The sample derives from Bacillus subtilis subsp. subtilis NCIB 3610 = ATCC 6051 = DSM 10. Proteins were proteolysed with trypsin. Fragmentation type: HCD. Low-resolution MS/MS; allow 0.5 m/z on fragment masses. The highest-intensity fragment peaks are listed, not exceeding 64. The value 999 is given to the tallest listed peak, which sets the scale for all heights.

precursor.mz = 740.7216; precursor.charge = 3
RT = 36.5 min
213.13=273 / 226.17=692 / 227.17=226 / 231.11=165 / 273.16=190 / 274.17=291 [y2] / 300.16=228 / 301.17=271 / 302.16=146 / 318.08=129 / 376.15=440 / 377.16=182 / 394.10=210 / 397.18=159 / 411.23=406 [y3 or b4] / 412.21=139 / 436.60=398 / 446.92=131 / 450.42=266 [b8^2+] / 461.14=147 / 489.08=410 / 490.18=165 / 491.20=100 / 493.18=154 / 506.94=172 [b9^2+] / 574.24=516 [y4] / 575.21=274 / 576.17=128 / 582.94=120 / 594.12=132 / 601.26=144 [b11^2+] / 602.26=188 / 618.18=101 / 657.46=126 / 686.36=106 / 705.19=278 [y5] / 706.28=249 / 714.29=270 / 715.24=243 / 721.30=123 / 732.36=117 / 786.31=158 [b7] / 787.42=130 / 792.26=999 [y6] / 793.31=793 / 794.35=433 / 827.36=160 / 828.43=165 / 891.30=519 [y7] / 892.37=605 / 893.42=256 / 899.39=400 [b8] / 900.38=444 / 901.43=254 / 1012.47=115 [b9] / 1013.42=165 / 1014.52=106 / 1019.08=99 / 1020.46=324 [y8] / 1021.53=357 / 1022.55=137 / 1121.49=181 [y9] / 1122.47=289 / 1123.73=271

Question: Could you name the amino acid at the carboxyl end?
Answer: R (arginine).

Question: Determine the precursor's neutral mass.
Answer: 2219.143 Da = 3 × (m/z − 1.00728).

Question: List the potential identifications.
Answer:
1. GKPKPDYLISTEVSMYHVR 0.99

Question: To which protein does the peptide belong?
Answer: Heme-degrading monooxygenase HmoA (hmoA, O31534), residues 81 to 99.

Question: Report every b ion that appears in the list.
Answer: b7, b8, b9 and b11.

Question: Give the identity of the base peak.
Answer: The peak at m/z 792.26 comes from y6, that is, the last 6 residues (SMYHVR), charge 1+.

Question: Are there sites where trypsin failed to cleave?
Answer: Zero.